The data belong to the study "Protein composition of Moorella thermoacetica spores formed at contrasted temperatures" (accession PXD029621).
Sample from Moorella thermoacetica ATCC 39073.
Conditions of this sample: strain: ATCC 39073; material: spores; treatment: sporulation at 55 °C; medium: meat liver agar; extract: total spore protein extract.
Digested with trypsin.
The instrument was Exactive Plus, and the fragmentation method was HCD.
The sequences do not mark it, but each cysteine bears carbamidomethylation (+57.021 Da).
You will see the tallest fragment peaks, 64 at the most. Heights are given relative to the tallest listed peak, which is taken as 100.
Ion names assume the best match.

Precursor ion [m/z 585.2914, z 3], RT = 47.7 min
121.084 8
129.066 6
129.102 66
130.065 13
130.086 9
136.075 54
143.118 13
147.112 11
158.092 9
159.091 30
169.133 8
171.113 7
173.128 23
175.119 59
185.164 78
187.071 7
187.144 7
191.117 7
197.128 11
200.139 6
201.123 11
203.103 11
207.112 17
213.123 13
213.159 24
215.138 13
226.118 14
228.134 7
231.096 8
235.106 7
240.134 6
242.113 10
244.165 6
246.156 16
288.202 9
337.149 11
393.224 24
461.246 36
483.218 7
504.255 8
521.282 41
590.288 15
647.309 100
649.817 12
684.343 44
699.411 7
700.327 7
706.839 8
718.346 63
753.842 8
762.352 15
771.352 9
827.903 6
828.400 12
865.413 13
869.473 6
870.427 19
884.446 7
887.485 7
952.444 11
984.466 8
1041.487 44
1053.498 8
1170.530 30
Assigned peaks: 136.075 imm(Y), 158.092 y1-NH3, 159.091 imm(W), 175.119 y1, 185.164 a2, 187.071 internal EG, 213.159 b2, 246.156 y2, 393.224 y3, 504.255 y4-NH3, 521.282 y4, 649.817 y10 2+, 684.343 y5, 706.839 y11 2+, 762.352 y12-H2O 2+, 771.352 y12 2+, 827.903 y13 2+, 828.400 y13 2+ M+1, 870.427 y6, 884.446 b8, 984.466 y7, 1041.487 y8, 1053.498 b9-NH3, 1170.530 y9
Proposed sequence: VLENKEGNWYQFAR
Reliability: 0.99
Share of listed intensity explained: 48%
Observed mass: 1752.852 Da
Order not fixed by the main ion series: none
Further peaks fit a co-eluting peptide: TEKNLLTSFAGESQAR [z=3] - 231.096 b2, 461.246 y4, 590.288 y5, 647.309 y6, 718.346 y7, 865.413 y8, 887.485 b8, 952.444 y9